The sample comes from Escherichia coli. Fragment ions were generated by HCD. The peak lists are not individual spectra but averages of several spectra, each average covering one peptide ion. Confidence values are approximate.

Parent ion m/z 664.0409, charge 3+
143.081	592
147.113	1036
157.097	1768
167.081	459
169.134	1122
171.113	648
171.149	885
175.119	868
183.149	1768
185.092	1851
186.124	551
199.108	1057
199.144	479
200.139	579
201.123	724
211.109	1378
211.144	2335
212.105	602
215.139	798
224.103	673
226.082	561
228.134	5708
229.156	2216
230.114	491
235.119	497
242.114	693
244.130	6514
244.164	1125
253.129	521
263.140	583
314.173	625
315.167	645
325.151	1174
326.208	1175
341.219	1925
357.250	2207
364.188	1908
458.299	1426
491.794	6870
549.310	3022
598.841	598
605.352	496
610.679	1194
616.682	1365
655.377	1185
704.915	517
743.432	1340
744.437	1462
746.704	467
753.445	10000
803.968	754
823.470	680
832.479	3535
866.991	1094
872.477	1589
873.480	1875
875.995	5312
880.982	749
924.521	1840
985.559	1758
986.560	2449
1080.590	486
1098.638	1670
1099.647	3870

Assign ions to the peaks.
b2 at 143.081, y1 at 175.119, internal-PSG-H2O at 224.103, internal-PSG at 242.114, y9(2+) at 491.794, y10(2+) at 549.310, y11(2+) at 598.841, y18(3+) at 616.682, y12(2+) at 655.377, y13(2+) at 704.915, y14-H2O(2+) at 744.437, y14(2+) at 753.445, y15(2+) at 803.968, y16-H2O(2+) at 823.470, y16(2+) at 832.479, y17-H2O(2+) at 866.991, y17(2+) at 875.995, y18(2+) at 924.521, y10-NH3 at 1080.590

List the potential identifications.
AAPSGTPVLVN(deam)GREVPIVGR 0.99